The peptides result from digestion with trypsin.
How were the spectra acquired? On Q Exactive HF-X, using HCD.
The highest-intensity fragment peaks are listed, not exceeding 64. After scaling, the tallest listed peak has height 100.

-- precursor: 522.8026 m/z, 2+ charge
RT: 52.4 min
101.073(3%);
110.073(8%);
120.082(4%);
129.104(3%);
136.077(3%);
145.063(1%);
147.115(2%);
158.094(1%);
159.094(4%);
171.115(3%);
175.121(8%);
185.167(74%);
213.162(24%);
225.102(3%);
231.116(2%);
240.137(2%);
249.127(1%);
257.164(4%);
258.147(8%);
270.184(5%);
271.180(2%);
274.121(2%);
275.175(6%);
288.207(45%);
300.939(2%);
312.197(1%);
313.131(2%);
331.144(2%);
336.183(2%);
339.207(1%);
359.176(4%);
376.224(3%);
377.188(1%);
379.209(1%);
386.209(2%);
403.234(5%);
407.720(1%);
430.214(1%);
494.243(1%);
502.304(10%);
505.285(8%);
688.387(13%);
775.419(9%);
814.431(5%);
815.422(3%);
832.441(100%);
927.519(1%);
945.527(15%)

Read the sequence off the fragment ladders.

Charge 2+ and m/z 522.8026 put the neutral mass of the precursor at 1043.591 Da.

Beginning at water plus a proton (19.018), read the y ions from the C-terminus:
y1 175.121: +156.103 = R
y2 288.207: +113.086 = L/I
y3 403.234: +115.027 = D
y4 502.304: +99.070 = V
y5 688.387: +186.083 = W
y6 775.419: +87.032 = S
y7 832.441: +57.022 = G
y8 945.527: +113.086 = L/I
Spacing between the final y ion and MH+: 99.07 = V

b series, N-terminal end first, starting from the mass of a proton (1.007):
b2 213.162: +212.155 = a gap, perhaps L/I + V
b3 270.184: +57.022 = G

The peptide that matches is VLGSWVDLR, with a calculated mass of 1043.576 Da. Caveat: nothing in these steps tells L from I.

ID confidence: 0.99
Interpreted peaks:
145.06	internal-GS
158.09	y1-17
159.09	imm. W
171.12	internal-LG
175.12	y1
185.17	a2
213.16	b2
240.14	internal-LGS-18
258.15	internal-LGS
270.18	b3
271.18	y2-17
274.12	internal-SW
288.21	y2
313.13	internal-GSW-18
331.14	internal-GSW
336.18	y5-17^2+
339.21	b4-18
379.21	y6-18^2+
386.21	y3-17
403.23	y3
407.72	y7-18^2+
430.21	internal-GSWV
502.30	y4
688.39	y5
775.42	y6
814.43	y7-18
832.44	y7
927.52	y8-18
945.53	y8